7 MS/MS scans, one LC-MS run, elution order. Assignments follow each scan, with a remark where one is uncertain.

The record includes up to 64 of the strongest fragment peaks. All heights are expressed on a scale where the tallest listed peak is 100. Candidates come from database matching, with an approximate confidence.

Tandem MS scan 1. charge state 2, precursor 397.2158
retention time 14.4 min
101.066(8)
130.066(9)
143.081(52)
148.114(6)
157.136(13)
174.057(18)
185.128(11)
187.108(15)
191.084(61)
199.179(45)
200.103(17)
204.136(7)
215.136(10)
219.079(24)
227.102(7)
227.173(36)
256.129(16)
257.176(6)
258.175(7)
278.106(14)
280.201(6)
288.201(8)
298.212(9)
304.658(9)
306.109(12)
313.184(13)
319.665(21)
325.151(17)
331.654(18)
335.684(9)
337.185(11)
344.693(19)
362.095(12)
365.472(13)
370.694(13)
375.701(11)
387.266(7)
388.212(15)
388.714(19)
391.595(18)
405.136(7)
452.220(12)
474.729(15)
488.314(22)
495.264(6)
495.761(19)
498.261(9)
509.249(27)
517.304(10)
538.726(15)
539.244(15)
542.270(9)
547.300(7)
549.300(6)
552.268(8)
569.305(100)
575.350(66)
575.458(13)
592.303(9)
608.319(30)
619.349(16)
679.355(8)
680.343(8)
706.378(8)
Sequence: SMSTVIR
Conf.: 99%
Other candidates: none in contention
Calculated mass: 792.4164 Da; Precursor mass error: +0.8 ppm
Marked peaks:
101.066(8) none
130.066(9) none
143.081(52) none
148.114(6) none
157.136(13) none
174.057(18) none
185.128(11) none
187.108(15) none
191.084(61) a2
199.179(45) none
200.103(17) none
204.136(7) none
215.136(10) none
219.079(24) b2
227.102(7) none
227.173(36) none
256.129(16) none
257.176(6) none
258.175(7) none
278.106(14) none
280.201(6) none
288.201(8) y2
298.212(9) none
304.658(9) none
306.109(12) b3
313.184(13) none
319.665(21) none
325.151(17) none
331.654(18) none
335.684(9) none
337.185(11) none
344.693(19) y6-H2O 2+
362.095(12) none
365.472(13) none
370.694(13) none
375.701(11) none
387.266(7) y3
388.212(15) p-H2O 2+
388.714(19) none
391.595(18) none
405.136(7) none
452.220(12) none
474.729(15) none
488.314(22) y4
495.264(6) none
495.761(19) none
498.261(9) none
509.249(27) none
517.304(10) none
538.726(15) none
539.244(15) none
542.270(9) none
547.300(7) none
549.300(6) none
552.268(8) none
569.305(100) none
575.350(66) y5
575.458(13) none
592.303(9) none
608.319(30) none
619.349(16) none
679.355(8) none
680.343(8) none
706.378(8) y6

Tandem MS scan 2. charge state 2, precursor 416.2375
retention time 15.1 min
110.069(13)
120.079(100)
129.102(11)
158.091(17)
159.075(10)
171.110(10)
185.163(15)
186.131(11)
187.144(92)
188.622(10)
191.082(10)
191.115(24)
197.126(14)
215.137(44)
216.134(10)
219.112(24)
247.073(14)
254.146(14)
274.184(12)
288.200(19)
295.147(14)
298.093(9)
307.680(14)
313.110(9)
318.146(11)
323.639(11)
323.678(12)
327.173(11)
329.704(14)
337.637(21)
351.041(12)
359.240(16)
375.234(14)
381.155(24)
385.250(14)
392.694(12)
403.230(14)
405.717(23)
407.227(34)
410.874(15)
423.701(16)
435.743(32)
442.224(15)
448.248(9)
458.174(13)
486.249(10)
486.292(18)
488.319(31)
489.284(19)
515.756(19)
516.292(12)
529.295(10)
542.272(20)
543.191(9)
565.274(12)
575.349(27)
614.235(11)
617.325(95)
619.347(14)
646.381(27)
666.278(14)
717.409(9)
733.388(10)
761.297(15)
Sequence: TIQKEGR
Conf.: 80%
Other candidates: none in contention
Marked peaks:
110.069(13) none
120.079(100) none
129.102(11) none
158.091(17) y1-NH3
159.075(10) none
171.110(10) none
185.163(15) none
186.131(11) none
187.144(92) a2
188.622(10) none
191.082(10) none
191.115(24) none
197.126(14) b2-H2O
215.137(44) b2
216.134(10) none
219.112(24) none
247.073(14) none
254.146(14) none
274.184(12) none
288.200(19) none
295.147(14) none
298.093(9) none
307.680(14) none
313.110(9) none
318.146(11) none
323.639(11) none
323.678(12) none
327.173(11) none
329.704(14) none
337.637(21) none
351.041(12) none
359.240(16) none
375.234(14) none
381.155(24) none
385.250(14) none
392.694(12) none
403.230(14) none
405.717(23) none
407.227(34) p-H2O 2+
410.874(15) none
423.701(16) none
435.743(32) none
442.224(15) none
448.248(9) none
458.174(13) none
486.249(10) none
486.292(18) none
488.319(31) none
489.284(19) y4
515.756(19) none
516.292(12) none
529.295(10) none
542.272(20) none
543.191(9) none
565.274(12) none
575.349(27) none
614.235(11) none
617.325(95) y5
619.347(14) none
646.381(27) none
666.278(14) none
717.409(9) none
733.388(10) none
761.297(15) none

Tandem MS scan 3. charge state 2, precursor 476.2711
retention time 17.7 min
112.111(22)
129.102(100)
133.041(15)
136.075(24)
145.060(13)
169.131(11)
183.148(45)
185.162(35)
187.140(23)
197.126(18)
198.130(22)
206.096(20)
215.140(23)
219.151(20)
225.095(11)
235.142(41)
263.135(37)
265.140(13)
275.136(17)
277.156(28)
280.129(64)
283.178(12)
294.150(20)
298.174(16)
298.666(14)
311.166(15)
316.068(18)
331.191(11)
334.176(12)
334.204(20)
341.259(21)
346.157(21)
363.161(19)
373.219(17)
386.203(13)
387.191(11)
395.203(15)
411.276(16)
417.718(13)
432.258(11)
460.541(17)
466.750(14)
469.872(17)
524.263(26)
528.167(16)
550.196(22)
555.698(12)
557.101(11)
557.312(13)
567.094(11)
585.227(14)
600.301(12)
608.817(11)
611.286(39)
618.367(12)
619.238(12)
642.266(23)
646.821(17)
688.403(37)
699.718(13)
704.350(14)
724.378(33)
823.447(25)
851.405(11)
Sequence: KVISYWR
Conf.: 90%
Other candidates: none in contention
Calculated mass: 950.5338 Da; Precursor mass error: -6.4 ppm; Protein: Epoxide hydrolase 1 (EPHX1, P07099)
Marked peaks:
112.111(22) none
129.102(100) none
133.041(15) none
136.075(24) Imm-Y
145.060(13) none
169.131(11) none
183.148(45) none
185.162(35) none
187.140(23) none
197.126(18) none
198.130(22) none
206.096(20) none
215.140(23) none
219.151(20) none
225.095(11) none
235.142(41) none
263.135(37) none
265.140(13) none
275.136(17) none
277.156(28) none
280.129(64) none
283.178(12) none
294.150(20) none
298.174(16) none
298.666(14) none
311.166(15) none
316.068(18) none
331.191(11) none
334.176(12) none
334.204(20) none
341.259(21) b3
346.157(21) none
363.161(19) none
373.219(17) none
386.203(13) none
387.191(11) none
395.203(15) none
411.276(16) none
417.718(13) none
432.258(11) none
460.541(17) none
466.750(14) none
469.872(17) none
524.263(26) y3
528.167(16) none
550.196(22) none
555.698(12) none
557.101(11) none
557.312(13) none
567.094(11) none
585.227(14) none
600.301(12) none
608.817(11) none
611.286(39) none
618.367(12) none
619.238(12) none
642.266(23) none
646.821(17) none
688.403(37) none
699.718(13) none
704.350(14) none
724.378(33) y5
823.447(25) y6
851.405(11) none

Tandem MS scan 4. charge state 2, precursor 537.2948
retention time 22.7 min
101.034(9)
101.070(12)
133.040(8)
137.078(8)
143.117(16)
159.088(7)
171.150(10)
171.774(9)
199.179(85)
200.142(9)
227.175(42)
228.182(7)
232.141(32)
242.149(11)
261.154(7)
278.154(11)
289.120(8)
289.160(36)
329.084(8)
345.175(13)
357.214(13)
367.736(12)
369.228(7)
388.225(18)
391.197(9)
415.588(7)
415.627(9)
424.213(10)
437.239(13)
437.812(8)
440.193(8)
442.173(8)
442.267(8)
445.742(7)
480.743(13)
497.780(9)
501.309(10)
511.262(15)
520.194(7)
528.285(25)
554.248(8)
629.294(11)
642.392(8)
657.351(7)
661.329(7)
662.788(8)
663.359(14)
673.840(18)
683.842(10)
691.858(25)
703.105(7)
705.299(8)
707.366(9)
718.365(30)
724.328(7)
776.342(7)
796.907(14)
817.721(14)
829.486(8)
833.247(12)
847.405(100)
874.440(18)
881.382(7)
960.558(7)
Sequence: LLEGC(+57.02)LVGGR
Conf.: 99%
Other candidates: none in contention
Calculated mass: 1072.5699 Da; Precursor mass error: +4.8 ppm; Protein: NADH dehydrogenase [ubiquinone] flavoprotein 1, mitochondrial (NDUFV1, P49821)
Marked peaks:
101.034(9) none
101.070(12) none
133.040(8) none
137.078(8) none
143.117(16) none
159.088(7) none
171.150(10) none
171.774(9) none
199.179(85) a2
200.142(9) none
227.175(42) b2
228.182(7) none
232.141(32) y2
242.149(11) none
261.154(7) none
278.154(11) none
289.120(8) none
289.160(36) y3
329.084(8) none
345.175(13) none
357.214(13) none
367.736(12) none
369.228(7) none
388.225(18) y4
391.197(9) none
415.588(7) none
415.627(9) none
424.213(10) y8 2+
437.239(13) none
437.812(8) none
440.193(8) none
442.173(8) none
442.267(8) none
445.742(7) none
480.743(13) y9 2+
497.780(9) none
501.309(10) y5
511.262(15) none
520.194(7) none
528.285(25) p-H2O 2+
554.248(8) none
629.294(11) none
642.392(8) none
657.351(7) none
661.329(7) none
662.788(8) none
663.359(14) none
673.840(18) none
683.842(10) none
691.858(25) none
703.105(7) none
705.299(8) none
707.366(9) none
718.365(30) y7
724.328(7) none
776.342(7) none
796.907(14) none
817.721(14) none
829.486(8) none
833.247(12) none
847.405(100) y8
874.440(18) none
881.382(7) none
960.558(7) none

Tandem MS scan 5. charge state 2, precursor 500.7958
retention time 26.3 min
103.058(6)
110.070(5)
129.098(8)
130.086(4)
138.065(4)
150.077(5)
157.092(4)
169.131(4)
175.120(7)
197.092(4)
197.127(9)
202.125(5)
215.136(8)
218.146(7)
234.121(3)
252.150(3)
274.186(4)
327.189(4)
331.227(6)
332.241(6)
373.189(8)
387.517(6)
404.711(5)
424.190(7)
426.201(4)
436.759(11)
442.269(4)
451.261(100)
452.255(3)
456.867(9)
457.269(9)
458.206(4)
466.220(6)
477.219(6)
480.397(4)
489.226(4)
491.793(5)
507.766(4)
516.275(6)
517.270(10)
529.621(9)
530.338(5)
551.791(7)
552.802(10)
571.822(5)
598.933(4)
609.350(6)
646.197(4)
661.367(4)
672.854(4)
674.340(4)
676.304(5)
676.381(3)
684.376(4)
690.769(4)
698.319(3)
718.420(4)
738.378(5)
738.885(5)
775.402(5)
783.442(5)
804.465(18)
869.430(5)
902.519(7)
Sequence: VPGATMLLAK
Conf.: 90%
Other candidates: none in contention
Calculated mass: 999.5787 Da; Precursor mass error: -1.6 ppm; Protein: Methylmalonate-semialdehyde/malonate-semialdehyde dehydrogenase [acylating], mitochondrial (ALDH6A1, Q02252)
Marked peaks:
103.058(6) none
110.070(5) none
129.098(8) none
130.086(4) y1-NH3
138.065(4) none
150.077(5) none
157.092(4) none
169.131(4) a2
175.120(7) none
197.092(4) none
197.127(9) b2
202.125(5) none
215.136(8) none
218.146(7) y2
234.121(3) none
252.150(3) none
274.186(4) none
327.189(4) none
331.227(6) y3
332.241(6) none
373.189(8) none
387.517(6) none
404.711(5) none
424.190(7) none
426.201(4) none
436.759(11) none
442.269(4) none
451.261(100) y9 2+
452.255(3) none
456.867(9) none
457.269(9) none
458.206(4) int(PGATM)
466.220(6) none
477.219(6) none
480.397(4) none
489.226(4) none
491.793(5) p-H2O 2+
507.766(4) none
516.275(6) none
517.270(10) none
529.621(9) none
530.338(5) none
551.791(7) none
552.802(10) none
571.822(5) none
598.933(4) none
609.350(6) none
646.197(4) none
661.367(4) none
672.854(4) none
674.340(4) none
676.304(5) none
676.381(3) none
684.376(4) none
690.769(4) none
698.319(3) none
718.420(4) none
738.378(5) none
738.885(5) none
775.402(5) none
783.442(5) b8
804.465(18) y8
869.430(5) none
902.519(7) none

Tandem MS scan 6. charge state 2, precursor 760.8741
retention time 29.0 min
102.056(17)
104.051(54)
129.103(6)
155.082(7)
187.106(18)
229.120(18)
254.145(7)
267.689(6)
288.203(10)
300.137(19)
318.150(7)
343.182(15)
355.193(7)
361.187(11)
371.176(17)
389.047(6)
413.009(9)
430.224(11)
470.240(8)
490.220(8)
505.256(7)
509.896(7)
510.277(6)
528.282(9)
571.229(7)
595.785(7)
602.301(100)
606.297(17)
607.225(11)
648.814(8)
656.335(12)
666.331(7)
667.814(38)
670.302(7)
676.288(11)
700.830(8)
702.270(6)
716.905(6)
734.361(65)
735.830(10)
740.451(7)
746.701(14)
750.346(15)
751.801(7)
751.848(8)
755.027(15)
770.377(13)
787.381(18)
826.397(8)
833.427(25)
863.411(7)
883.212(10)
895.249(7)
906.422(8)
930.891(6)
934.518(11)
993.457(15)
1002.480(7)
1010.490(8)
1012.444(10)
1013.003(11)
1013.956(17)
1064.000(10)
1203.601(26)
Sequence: VSMPIC(+57.02)VGATAMQR
Conf.: 99%
Other candidates: none in contention
Calculated mass: 1519.7309 Da; Precursor mass error: +1.8 ppm; Protein: 2-Hydroxyacid oxidase 1 (HAO1, Q9UJM8)
Marked peaks:
102.056(17) none
104.051(54) Imm-M
129.103(6) none
155.082(7) none
187.106(18) b2
229.120(18) none
254.145(7) none
267.689(6) none
288.203(10) none
300.137(19) b3-H2O
318.150(7) b3
343.182(15) none
355.193(7) none
361.187(11) none
371.176(17) int(PIC(+57.02))
389.047(6) none
413.009(9) none
430.224(11) none
470.240(8) int(PIC(+57.02)V)
490.220(8) none
505.256(7) y4
509.896(7) none
510.277(6) b5-H2O
528.282(9) b5
571.229(7) none
595.785(7) none
602.301(100) y11 2+
606.297(17) y5
607.225(11) none
648.814(8) none
656.335(12) none
666.331(7) none
667.814(38) y12 2+
670.302(7) b6-H2O
676.288(11) none
700.830(8) none
702.270(6) none
716.905(6) none
734.361(65) y7
735.830(10) none
740.451(7) none
746.701(14) none
750.346(15) none
751.801(7) none
751.848(8) none
755.027(15) none
770.377(13) none
787.381(18) b7
826.397(8) b8-H2O
833.427(25) y8
863.411(7) none
883.212(10) none
895.249(7) none
906.422(8) none
930.891(6) none
934.518(11) none
993.457(15) y9
1002.480(7) none
1010.490(8) none
1012.444(10) none
1013.003(11) none
1013.956(17) none
1064.000(10) none
1203.601(26) y11

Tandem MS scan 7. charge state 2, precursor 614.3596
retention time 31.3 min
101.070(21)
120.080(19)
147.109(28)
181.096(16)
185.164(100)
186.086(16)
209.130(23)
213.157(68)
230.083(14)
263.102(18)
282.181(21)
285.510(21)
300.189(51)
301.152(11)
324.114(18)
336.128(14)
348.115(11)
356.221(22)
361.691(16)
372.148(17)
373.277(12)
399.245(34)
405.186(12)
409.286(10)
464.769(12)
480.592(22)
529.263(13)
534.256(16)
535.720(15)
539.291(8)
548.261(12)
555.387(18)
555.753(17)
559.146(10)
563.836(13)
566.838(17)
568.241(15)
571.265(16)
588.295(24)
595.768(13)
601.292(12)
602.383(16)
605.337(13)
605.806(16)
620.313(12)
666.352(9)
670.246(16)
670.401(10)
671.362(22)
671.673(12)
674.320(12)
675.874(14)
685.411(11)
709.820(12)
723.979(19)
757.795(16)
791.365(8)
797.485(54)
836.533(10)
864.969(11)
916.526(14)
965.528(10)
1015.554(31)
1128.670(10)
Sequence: VLSDKRPKER
Conf.: 90%
Other candidates: none in contention
Calculated mass: 1226.7095 Da; Precursor mass error: -4.0 ppm; Protein: Isoform 4 of StAR-related lipid transfer protein 13 (STARD13, Q9Y3M8-4)
Marked peaks:
101.070(21) none
120.080(19) none
147.109(28) none
181.096(16) none
185.164(100) a2
186.086(16) none
209.130(23) none
213.157(68) b2
230.083(14) none
263.102(18) none
282.181(21) b3-H2O
285.510(21) none
300.189(51) b3
301.152(11) none
324.114(18) none
336.128(14) none
348.115(11) none
356.221(22) none
361.691(16) none
372.148(17) none
373.277(12) none
399.245(34) none
405.186(12) none
409.286(10) none
464.769(12) y7 2+
480.592(22) none
529.263(13) none
534.256(16) none
535.720(15) none
539.291(8) none
548.261(12) none
555.387(18) none
555.753(17) none
559.146(10) none
563.836(13) none
566.838(17) none
568.241(15) none
571.265(16) none
588.295(24) none
595.768(13) none
601.292(12) none
602.383(16) none
605.337(13) none
605.806(16) none
620.313(12) none
666.352(9) none
670.246(16) none
670.401(10) none
671.362(22) none
671.673(12) none
674.320(12) none
675.874(14) none
685.411(11) y5
709.820(12) none
723.979(19) none
757.795(16) none
791.365(8) none
797.485(54) none
836.533(10) none
864.969(11) none
916.526(14) none
965.528(10) none
1015.554(31) y8
1128.670(10) y9

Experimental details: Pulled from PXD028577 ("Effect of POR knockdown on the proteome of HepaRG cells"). Sample source (organism): Homo sapiens. Proteolysis: trypsin. Spectrometer: 6550 iFunnel Q-TOF LC/MS.